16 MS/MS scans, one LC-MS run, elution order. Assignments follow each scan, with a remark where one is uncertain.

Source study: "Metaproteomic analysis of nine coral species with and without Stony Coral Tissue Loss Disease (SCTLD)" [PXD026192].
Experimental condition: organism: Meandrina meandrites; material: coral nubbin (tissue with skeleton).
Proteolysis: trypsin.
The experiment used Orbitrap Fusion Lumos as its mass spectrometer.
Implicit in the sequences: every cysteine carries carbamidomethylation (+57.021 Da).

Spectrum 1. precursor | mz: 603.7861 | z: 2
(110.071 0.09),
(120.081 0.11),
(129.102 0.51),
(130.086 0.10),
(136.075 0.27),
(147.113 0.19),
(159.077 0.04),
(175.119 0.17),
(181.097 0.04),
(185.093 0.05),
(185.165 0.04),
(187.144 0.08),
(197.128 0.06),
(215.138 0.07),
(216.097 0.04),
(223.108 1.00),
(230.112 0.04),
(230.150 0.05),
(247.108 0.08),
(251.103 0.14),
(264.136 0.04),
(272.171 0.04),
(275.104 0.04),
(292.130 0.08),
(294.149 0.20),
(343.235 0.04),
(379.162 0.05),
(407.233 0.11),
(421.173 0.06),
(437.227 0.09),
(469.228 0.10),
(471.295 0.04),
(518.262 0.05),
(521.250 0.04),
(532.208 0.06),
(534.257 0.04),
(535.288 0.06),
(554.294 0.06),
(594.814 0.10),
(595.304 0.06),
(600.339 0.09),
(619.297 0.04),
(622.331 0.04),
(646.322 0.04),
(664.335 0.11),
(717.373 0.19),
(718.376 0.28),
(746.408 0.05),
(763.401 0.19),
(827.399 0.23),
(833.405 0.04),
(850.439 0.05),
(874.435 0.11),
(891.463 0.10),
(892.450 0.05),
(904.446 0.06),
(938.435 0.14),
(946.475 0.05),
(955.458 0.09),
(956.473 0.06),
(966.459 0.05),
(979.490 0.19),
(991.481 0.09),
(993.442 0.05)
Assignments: 129.102 y1-H2O, 130.086 y1-NH3, 136.075 imm(Y), 147.113 y1, 223.108 a2, 230.150 y2-CH4SO, 251.103 b2, 264.136 internal YQ-CO, 292.130 internal YQ, 294.149 y2, 343.235 y3-CH4SO, 379.162 b3, 407.233 y3, 421.173 internal QYE, 469.228 y7-H2O 2+, 471.295 y4-CH4SO, 518.262 y4-NH3, 534.257 internal YEQI, 535.288 y4, 600.339 y5-CH4SO, 646.322 y5-H2O, 664.335 y5, 763.401 y6-CH4SO, 827.399 y6, 891.463 y7-CH4SO, 938.435 y7-NH3, 955.458 y7
Proposed sequence: SYQYEQIM[Oxidation]K at M+1
Confidence: 90%
Competing matches: n/a
Calculated monoisotopic mass: 1204.5434 Da | Precursor neutral mass: 1205.558 Da (M+1 peak)

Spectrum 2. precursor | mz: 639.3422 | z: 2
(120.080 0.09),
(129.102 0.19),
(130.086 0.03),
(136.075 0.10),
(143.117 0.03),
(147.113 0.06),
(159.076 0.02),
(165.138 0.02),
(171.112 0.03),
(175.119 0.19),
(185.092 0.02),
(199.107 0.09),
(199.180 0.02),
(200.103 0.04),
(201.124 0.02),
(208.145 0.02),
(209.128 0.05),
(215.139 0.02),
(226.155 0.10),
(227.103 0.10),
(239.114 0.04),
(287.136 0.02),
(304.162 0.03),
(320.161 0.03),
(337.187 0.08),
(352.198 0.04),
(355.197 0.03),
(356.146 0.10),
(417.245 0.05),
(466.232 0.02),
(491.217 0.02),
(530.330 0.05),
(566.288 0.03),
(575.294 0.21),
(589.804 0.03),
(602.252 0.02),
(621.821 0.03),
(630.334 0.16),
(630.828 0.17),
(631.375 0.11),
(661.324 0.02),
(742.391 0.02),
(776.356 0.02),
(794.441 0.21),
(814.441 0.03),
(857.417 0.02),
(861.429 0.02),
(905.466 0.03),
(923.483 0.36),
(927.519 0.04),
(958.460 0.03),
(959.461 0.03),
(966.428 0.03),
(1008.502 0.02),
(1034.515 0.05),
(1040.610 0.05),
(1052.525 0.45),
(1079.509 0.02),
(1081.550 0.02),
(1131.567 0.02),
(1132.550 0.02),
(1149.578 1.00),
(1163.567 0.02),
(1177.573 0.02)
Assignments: none made
Proposed sequence: no confident match
Precursor neutral mass: 1276.670 Da

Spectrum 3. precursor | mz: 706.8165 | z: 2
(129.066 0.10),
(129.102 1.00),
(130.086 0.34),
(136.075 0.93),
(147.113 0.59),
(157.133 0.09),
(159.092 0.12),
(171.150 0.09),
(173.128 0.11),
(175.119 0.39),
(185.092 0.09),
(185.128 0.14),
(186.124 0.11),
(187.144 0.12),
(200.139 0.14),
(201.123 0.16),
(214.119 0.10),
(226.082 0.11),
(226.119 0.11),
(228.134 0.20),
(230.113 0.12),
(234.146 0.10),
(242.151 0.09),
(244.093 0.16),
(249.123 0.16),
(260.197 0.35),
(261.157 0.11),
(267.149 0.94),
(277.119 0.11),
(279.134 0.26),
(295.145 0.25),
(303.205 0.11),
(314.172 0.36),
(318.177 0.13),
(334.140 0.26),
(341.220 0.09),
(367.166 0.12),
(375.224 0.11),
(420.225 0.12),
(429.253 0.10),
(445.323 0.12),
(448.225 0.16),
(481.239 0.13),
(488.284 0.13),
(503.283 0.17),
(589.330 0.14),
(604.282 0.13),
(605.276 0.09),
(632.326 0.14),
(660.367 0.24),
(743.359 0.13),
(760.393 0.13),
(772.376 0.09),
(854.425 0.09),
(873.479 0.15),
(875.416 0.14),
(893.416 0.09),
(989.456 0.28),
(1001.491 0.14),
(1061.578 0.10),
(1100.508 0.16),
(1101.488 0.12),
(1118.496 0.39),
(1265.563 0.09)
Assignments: 129.102 y1-H2O, 130.086 y1-NH3, 147.113 y1, 260.197 y2, 267.149 a2, 295.145 b2, 375.224 y3, 503.283 y4, 632.326 y5, 743.359 y6-NH3, 760.393 y6, 875.416 y7, 989.456 y8, 1118.496 y9, 1265.563 y10
Proposed sequence: FFENN[Deamidated]QEQDLK
Confidence: 95%
Competing matches: n/a
Calculated monoisotopic mass: 1411.6256 Da | Precursor neutral mass: 1411.618 Da

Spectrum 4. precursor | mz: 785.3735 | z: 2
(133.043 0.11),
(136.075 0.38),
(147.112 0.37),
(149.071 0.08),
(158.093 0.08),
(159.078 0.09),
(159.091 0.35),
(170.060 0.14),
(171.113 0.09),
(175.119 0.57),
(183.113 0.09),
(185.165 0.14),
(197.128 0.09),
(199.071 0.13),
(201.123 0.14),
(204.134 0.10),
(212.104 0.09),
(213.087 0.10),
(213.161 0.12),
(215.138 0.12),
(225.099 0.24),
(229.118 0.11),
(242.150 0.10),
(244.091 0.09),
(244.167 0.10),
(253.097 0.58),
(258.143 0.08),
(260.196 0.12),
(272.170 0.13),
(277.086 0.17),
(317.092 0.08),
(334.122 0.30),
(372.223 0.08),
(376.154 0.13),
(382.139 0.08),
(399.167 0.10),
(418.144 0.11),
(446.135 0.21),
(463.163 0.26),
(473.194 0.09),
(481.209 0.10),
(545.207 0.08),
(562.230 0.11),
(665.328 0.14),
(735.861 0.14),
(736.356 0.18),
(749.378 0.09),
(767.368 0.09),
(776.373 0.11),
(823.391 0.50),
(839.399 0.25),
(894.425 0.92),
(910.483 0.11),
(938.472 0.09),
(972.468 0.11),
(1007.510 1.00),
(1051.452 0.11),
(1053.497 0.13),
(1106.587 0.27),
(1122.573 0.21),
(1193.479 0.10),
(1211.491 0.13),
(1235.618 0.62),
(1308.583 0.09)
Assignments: 158.093 y1-NH3, 159.091 imm(W), 175.119 y1, 185.165 internal VI-CO, 197.128 internal IT-H2O, 201.123 internal EV-CO, 213.161 internal VI, 215.138 internal IT, 229.118 internal EV, 277.086 internal M[Oxidation]E, 334.122 b2, 376.154 internal M[Oxidation]EV, 399.167 b3-CH4SO, 463.163 b3, 562.230 b4, 736.356 y7, 894.425 y9, 1007.510 y10, 1106.587 y11, 1235.618 y12
Proposed sequence: WM[Oxidation]EVITGATQSSSR at M+1
Confidence: 99%
Competing matches: n/a
Calculated monoisotopic mass: 1567.7301 Da | Precursor neutral mass: 1568.732 Da (M+1 peak)

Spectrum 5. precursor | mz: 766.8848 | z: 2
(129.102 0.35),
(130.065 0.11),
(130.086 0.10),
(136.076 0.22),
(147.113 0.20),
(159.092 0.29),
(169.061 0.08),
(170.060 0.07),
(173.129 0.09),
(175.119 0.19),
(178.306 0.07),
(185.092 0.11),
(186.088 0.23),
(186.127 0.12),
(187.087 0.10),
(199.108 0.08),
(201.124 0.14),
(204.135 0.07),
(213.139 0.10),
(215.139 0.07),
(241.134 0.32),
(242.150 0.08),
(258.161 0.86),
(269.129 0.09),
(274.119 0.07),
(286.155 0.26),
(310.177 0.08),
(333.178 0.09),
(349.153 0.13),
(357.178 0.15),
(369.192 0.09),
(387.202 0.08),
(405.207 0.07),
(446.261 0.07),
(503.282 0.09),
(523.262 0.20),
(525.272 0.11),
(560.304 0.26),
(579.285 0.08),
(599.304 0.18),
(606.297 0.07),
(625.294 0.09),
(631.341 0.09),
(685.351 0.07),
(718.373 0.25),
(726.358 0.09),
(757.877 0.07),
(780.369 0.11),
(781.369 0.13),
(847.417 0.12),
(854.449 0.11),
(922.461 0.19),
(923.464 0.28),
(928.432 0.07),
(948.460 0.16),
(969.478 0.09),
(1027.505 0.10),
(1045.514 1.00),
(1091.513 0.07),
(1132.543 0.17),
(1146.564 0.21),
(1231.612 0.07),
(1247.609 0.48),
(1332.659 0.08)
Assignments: 136.076 imm(Y), 175.119 y1, 579.285 y4, 726.358 y5, 854.449 y6, 969.478 y7, 1132.543 y8, 1231.612 y9, 1332.659 y10
Proposed sequence: QATVYDKFQFER at M+1
Confidence: 90%
Competing matches: n/a
Calculated monoisotopic mass: 1530.7467 Da | Precursor neutral mass: 1531.755 Da (M+1 peak)

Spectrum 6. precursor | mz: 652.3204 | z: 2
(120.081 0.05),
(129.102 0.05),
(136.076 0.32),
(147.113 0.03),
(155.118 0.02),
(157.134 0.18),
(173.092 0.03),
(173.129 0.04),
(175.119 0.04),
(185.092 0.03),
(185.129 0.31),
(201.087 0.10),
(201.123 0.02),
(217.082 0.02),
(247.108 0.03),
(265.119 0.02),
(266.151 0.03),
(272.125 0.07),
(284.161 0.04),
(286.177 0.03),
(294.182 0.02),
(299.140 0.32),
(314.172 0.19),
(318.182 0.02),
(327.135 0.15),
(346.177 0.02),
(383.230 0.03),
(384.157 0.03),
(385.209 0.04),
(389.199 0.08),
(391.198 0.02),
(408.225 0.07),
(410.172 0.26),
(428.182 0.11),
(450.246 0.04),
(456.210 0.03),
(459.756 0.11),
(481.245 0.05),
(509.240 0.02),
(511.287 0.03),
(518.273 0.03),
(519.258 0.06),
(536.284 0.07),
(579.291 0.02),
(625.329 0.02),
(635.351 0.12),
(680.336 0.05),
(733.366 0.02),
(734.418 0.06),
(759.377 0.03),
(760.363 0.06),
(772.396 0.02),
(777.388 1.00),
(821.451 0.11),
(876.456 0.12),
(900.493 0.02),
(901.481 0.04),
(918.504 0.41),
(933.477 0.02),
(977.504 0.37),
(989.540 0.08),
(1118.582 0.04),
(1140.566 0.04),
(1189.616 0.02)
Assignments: none made
Proposed sequence: no confident match
Precursor neutral mass: 1302.626 Da

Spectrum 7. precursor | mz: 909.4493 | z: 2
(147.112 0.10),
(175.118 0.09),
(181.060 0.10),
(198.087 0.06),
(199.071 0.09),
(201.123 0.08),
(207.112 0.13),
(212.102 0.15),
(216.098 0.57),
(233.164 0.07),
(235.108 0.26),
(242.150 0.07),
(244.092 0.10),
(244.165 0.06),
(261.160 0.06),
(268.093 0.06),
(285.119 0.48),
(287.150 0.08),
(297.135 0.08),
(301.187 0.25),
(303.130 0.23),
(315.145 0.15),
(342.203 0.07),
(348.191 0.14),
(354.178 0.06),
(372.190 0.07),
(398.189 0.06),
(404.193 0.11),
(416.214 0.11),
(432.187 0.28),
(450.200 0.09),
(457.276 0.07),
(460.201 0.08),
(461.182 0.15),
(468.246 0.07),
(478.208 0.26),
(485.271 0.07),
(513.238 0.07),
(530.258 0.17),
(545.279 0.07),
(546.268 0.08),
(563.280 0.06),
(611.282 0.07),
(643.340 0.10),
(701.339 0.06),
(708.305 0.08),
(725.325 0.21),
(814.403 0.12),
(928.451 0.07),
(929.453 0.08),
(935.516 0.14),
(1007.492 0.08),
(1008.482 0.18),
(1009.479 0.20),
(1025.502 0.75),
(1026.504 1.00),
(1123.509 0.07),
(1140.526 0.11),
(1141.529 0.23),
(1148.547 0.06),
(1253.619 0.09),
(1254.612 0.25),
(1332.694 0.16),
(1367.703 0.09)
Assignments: 147.112 y1, 212.102 b2-H2O, 244.165 y2, 301.187 y3, 416.214 y4, 530.258 y5, 563.280 b5, 643.340 y6, 814.403 y8, 928.451 y9, 929.453 y9 13C, 1007.492 y10-H2O, 1008.482 y10-NH3, 1009.479 y10-NH3 13C, 1025.502 y10, 1026.504 y10 13C, 1123.509 y11-NH3, 1140.526 y11, 1141.529 y11 13C, 1253.619 y12, 1254.612 y12 13C
Proposed sequence: TQSFVLDPNGNLNDGPK at M+2
Confidence: 99%
Competing matches: n/a
Calculated monoisotopic mass: 1814.8799 Da | Precursor neutral mass: 1816.884 Da (M+2 peak)

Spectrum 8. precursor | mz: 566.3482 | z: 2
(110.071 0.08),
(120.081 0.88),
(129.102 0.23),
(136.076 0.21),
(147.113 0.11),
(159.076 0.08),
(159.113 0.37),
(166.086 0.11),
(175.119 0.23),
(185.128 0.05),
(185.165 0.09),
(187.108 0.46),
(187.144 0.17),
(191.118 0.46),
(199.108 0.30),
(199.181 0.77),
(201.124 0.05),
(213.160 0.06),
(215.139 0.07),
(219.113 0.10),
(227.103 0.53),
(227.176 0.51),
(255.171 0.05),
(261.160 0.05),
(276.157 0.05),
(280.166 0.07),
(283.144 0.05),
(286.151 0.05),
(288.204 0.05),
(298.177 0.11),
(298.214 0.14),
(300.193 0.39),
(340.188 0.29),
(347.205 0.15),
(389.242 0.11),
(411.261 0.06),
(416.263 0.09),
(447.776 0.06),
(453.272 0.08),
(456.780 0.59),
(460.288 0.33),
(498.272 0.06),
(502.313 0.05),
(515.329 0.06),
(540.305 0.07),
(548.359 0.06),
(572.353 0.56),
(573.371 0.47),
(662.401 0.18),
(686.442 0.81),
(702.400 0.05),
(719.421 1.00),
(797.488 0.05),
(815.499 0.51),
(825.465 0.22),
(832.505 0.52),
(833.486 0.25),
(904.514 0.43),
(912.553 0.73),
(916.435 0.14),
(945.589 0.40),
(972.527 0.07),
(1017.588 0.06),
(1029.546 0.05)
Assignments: 120.081 imm(F), 129.102 y1-H2O, 147.113 y1, 199.181 a2, 227.176 b2, 276.157 y2, 280.166 internal PSI-H2O, 298.177 internal PSI, 298.214 b3, 389.242 y3, 411.261 internal PSII, 540.305 internal PSIIE, 833.486 y7, 904.514 y8, 1017.588 y9
Proposed sequence: LLAFPSIIEK at M+1
Confidence: 75%
Competing matches: n/a
Precursor neutral mass: 1130.682 Da (M+1 peak)

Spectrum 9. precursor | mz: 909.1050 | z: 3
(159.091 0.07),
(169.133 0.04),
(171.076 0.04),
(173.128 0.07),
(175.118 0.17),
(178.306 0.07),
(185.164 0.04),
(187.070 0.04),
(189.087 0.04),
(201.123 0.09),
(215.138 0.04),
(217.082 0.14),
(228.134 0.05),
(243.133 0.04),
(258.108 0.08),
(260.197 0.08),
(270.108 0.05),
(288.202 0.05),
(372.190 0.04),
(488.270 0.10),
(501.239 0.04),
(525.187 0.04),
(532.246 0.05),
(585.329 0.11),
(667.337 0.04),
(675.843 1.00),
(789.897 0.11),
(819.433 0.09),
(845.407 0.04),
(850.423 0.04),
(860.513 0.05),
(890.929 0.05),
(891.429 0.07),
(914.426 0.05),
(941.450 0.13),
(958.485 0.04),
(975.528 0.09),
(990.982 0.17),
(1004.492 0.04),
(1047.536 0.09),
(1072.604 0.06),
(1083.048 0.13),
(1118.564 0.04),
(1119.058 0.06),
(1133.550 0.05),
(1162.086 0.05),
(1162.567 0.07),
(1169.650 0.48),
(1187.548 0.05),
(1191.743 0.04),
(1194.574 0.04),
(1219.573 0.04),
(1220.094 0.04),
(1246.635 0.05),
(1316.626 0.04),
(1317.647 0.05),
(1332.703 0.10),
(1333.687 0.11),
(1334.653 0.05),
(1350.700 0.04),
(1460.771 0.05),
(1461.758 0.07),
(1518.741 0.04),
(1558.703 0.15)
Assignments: 173.128 internal VT-CO, 175.118 y1, 187.070 internal DA, 189.087 a2, 201.123 internal VT, 215.138 internal LT, 217.082 b2, 270.108 b3-H2O, 488.270 y8 2+, 667.337 y11-NH3 2+, 675.843 y11 2+, 789.897 y13 2+, 819.433 y7, 890.929 y15 2+, 891.429 y15 2+ 13C, 941.450 y16 2+, 975.528 y8, 990.982 y17 2+, 1047.536 y18 2+, 1083.048 y19 2+, 1118.564 y20 2+, 1119.058 y20 2+ 13C, 1162.086 y21 2+, 1219.573 y22 2+, 1350.700 y11
Proposed sequence: TDAN[Deamidated]SAALVTSDIDPYDRPFLTGER
Confidence: 85%
Competing matches: TDANSAALVTSDIDPYDRPFLTGER at M+1 (prob. 5%)
Calculated monoisotopic mass: 2724.2879 Da | Precursor neutral mass: 2724.293 Da

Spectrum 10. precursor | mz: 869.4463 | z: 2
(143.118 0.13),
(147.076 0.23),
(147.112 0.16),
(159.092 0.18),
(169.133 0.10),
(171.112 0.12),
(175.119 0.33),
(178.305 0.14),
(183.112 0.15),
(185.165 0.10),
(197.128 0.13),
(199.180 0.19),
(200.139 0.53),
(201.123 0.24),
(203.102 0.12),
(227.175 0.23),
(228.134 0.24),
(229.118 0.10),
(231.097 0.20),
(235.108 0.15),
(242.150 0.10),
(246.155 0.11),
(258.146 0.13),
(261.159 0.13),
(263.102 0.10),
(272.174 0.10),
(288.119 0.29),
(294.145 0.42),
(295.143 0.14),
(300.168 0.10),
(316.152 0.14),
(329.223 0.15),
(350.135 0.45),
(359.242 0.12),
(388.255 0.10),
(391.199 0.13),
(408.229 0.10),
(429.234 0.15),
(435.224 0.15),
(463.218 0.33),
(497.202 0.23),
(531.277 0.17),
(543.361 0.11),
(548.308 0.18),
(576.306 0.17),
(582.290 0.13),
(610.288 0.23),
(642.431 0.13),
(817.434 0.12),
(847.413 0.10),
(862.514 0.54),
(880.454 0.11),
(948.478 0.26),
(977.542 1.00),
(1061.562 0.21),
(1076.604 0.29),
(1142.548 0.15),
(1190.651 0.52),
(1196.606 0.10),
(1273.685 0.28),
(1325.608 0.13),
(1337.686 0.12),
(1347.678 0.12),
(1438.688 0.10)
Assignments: 147.112 y1, 200.139 a2, 228.134 b2, 258.146 y2-NH3, 388.255 y3, 391.199 b3, 531.277 y9 2+, 817.434 y7, 948.478 y8, 1061.562 y9
Proposed sequence: NLYDGLLMTEAQLQK at M+1
Confidence: 75%
Competing matches: n/a
Precursor neutral mass: 1736.878 Da (M+1 peak)

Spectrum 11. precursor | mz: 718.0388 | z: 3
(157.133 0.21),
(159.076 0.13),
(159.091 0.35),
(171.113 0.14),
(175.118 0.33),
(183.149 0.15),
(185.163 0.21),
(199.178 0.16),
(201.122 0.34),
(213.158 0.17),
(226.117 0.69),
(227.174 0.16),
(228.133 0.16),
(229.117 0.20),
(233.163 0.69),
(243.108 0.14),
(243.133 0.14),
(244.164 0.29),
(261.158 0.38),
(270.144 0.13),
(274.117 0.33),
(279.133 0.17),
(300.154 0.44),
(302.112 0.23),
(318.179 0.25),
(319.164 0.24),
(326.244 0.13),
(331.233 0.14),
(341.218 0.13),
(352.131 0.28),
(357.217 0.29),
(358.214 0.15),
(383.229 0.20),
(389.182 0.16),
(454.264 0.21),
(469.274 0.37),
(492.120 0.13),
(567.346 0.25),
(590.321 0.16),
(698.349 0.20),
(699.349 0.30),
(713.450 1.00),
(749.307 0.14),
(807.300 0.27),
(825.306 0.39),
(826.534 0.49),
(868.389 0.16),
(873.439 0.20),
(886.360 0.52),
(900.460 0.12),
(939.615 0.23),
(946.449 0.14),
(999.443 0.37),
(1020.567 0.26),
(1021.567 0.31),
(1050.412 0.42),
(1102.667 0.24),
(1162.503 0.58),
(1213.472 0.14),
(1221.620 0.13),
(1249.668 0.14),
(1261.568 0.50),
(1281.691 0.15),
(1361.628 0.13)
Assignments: 270.144 internal PTA, 331.233 y3, 352.131 b3, 383.229 internal LPTA, 389.182 internal PQY, 454.264 internal PTAIA, 567.346 internal PTAIAI, 713.450 y7, 825.306 b8, 826.534 y8, 939.615 y9, 1050.412 b10, 1102.667 y10, 1213.472 b11
Proposed sequence: M[Oxidation]GFAGN[Deamidated]TEPQYILPTAIAIK
Confidence: 85%
Competing matches: n/a
Calculated monoisotopic mass: 2151.0922 Da | Precursor neutral mass: 2151.095 Da

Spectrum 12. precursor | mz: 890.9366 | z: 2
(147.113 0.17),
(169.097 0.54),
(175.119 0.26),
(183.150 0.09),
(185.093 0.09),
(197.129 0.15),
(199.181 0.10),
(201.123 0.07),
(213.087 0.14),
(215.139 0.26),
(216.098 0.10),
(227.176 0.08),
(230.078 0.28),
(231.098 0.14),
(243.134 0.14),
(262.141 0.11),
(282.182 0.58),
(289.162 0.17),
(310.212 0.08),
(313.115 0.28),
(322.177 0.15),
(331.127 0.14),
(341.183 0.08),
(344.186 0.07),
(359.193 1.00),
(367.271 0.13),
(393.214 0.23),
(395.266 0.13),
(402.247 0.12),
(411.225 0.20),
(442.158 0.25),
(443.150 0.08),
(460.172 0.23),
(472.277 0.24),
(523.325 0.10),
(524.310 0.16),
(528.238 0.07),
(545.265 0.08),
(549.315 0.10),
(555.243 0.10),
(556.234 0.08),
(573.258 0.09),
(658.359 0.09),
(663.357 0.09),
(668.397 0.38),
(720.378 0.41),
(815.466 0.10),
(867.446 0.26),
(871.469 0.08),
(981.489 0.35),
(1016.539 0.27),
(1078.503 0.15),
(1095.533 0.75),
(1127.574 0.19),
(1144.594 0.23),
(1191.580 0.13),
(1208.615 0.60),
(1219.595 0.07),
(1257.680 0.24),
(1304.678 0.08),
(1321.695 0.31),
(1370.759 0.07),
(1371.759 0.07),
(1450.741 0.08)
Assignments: 175.119 y1, 199.181 internal LL-CO, 213.087 internal TE-H2O, 215.139 internal EL-CO, 227.176 internal LL, 230.078 b2, 231.098 internal TE, 243.134 internal EL, 289.162 y2, 313.115 b3-H2O, 331.127 b3, 402.247 y3, 442.158 b4-H2O, 460.172 b4, 549.315 y4, 555.243 b5-H2O, 573.258 b5, 663.357 y5, 720.378 y6, 867.446 y7, 981.489 y8, 1078.503 y9-NH3, 1095.533 y9, 1191.580 y10-NH3, 1208.615 y10, 1304.678 y11-NH3, 1321.695 y11, 1450.741 y12
Proposed sequence: NN[Deamidated]TELLNNFGNFINR
Confidence: 60%
Competing matches: N[Deamidated]NTELLNNFGNFINR (prob. 35%)
Precursor neutral mass: 1779.859 Da

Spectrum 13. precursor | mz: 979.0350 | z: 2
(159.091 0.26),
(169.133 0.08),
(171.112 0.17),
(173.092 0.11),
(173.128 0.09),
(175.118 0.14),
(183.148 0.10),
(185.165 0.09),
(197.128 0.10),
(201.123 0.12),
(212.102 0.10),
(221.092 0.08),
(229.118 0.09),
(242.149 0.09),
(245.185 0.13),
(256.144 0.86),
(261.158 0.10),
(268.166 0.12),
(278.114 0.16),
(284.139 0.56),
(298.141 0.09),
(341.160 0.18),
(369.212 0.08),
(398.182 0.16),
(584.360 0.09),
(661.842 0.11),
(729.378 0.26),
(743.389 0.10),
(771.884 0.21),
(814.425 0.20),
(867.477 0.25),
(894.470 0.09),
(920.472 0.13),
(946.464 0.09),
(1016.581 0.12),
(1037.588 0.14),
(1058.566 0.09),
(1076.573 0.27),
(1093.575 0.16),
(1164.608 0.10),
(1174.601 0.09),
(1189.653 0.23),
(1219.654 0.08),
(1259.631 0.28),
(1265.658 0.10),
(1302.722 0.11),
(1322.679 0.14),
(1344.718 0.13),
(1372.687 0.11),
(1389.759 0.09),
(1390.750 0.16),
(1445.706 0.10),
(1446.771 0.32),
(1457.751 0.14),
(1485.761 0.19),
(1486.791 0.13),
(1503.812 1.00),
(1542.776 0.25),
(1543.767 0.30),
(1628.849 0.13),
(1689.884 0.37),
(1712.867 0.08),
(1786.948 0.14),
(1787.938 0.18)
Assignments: 159.091 imm(W), 171.112 b2, 245.185 y2, 268.166 b3, 278.114 internal GYG, 298.141 internal PEA, 341.160 internal PWG, 398.182 internal PWGG, 920.472 y9, 1037.588 b10, 1058.566 y10-H2O, 1076.573 y10, 1189.653 y11, 1302.722 y12, 1389.759 y13, 1446.771 y14, 1486.791 y15-NH3, 1503.812 y15, 1689.884 y16, 1712.867 b17, 1786.948 y17, 1787.938 y17 13C
Proposed sequence: GIPWGGSLLRPEATGYGLL
Confidence: 99%
Competing matches: n/a
Calculated monoisotopic mass: 1956.0469 Da | Precursor neutral mass: 1956.055 Da

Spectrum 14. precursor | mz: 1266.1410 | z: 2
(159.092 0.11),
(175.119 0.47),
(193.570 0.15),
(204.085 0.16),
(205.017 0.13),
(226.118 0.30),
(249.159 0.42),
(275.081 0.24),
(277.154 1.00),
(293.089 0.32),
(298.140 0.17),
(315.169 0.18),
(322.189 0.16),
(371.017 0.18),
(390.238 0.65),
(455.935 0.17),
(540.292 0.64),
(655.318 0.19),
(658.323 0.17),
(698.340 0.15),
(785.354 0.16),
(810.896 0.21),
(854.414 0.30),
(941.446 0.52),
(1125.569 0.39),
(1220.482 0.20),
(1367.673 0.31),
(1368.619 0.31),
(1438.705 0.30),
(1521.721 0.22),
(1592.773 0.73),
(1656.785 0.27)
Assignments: 175.119 y1, 249.159 a2, 277.154 b2, 322.189 y2, 390.238 b3, 540.292 y4, 655.318 y5, 854.414 y7, 941.446 y8, 1125.569 y10, 1367.673 y12, 1438.705 y13, 1592.773 y15-CH4SO, 1656.785 y15
Proposed sequence: LYLLSGQVAM[Oxidation]ANQALSQADAFFR at M+1
Confidence: 95%
Competing matches: n/a
Calculated monoisotopic mass: 2529.2686 Da | Precursor neutral mass: 2530.267 Da (M+1 peak)

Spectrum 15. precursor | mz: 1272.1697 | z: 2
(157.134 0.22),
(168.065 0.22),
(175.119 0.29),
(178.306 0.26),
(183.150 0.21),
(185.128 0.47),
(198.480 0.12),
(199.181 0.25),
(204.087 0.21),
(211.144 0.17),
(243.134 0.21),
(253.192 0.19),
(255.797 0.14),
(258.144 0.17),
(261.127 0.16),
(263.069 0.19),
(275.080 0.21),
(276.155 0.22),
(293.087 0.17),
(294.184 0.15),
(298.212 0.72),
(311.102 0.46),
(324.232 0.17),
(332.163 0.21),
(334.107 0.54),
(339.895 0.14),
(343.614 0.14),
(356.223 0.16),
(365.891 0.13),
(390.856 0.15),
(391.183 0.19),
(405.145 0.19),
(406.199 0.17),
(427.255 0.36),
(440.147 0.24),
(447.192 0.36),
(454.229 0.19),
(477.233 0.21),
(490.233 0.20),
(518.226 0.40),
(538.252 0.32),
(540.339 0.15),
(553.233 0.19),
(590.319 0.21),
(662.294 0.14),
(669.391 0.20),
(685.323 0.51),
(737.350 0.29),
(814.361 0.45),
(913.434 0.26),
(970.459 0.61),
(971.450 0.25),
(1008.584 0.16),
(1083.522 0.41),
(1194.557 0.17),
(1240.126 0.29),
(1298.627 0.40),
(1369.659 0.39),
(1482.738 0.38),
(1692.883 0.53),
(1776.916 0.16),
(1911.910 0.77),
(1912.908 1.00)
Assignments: 157.134 a2, 185.128 b2, 258.144 y2-H2O, 276.155 y2, 298.212 b3, 391.183 y3, 406.199 internal IEY, 427.255 internal AIIE, 440.147 internal EYM[Oxidation], 538.252 y4, 540.339 b5, 553.233 internal IEYM[Oxidation], 685.323 y5, 814.361 y6, 913.434 y7, 970.459 y8, 1083.522 y9, 1194.557 y10-NH3, 1298.627 y11, 1369.659 y12, 1482.738 y13, 1692.883 y15
Proposed sequence: LAIIEYM[Oxidation]PLLASQLGVEFFDEK at M+1
Confidence: 98%
Competing matches: n/a
Calculated monoisotopic mass: 2541.3077 Da | Precursor neutral mass: 2542.325 Da (M+1 peak)

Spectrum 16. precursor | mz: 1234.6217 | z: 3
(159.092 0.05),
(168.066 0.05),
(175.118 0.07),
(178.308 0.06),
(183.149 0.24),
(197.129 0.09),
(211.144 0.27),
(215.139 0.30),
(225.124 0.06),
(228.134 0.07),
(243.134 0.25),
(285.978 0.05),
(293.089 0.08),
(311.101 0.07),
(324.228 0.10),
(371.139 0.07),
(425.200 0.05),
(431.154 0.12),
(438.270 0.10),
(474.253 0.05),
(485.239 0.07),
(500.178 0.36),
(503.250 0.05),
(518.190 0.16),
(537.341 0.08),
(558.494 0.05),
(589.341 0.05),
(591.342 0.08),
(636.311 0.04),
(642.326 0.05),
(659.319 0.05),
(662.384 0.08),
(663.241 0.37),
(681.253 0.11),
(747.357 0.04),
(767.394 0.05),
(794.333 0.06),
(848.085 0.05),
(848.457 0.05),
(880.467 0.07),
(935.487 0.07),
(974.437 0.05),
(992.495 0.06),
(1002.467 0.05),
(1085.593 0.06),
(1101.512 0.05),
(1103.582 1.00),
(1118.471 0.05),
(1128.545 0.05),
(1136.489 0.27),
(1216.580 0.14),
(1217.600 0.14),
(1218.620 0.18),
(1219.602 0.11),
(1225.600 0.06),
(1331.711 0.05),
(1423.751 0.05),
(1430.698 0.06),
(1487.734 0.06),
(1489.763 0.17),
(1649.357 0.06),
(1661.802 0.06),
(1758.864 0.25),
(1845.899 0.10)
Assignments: none made
Proposed sequence: unidentified
Precursor neutral mass: 3700.843 Da